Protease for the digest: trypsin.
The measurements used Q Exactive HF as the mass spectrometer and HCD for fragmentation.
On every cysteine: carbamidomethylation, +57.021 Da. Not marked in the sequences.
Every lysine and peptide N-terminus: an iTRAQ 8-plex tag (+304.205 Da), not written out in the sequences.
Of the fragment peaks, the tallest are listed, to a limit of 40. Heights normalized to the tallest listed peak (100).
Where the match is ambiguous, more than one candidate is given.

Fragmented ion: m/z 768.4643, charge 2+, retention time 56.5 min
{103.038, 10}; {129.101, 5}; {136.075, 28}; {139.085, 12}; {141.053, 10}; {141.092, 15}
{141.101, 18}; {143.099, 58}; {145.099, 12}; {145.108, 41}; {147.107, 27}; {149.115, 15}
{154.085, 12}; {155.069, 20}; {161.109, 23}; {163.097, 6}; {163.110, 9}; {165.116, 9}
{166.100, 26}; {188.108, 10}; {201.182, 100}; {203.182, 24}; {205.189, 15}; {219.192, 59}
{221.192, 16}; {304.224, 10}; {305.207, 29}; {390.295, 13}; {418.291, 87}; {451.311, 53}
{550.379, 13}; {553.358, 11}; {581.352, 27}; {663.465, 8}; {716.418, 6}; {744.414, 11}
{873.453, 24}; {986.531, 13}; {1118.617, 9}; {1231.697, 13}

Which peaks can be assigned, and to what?
418.291,b(1)
451.311,y(1)
305.207,whole tag
136.075,immonium Y
581.352,b(2)
873.453,b(4)
550.379,y(2)
390.295,a(1)
986.531,b(5)
744.414,b(3)
553.358,a(2)
1118.617,y(6)
663.465,y(3)
716.418,a(3)

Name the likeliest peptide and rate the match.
{"LYYELVK": 0.99}

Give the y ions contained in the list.
y1, y2, y3 and y6.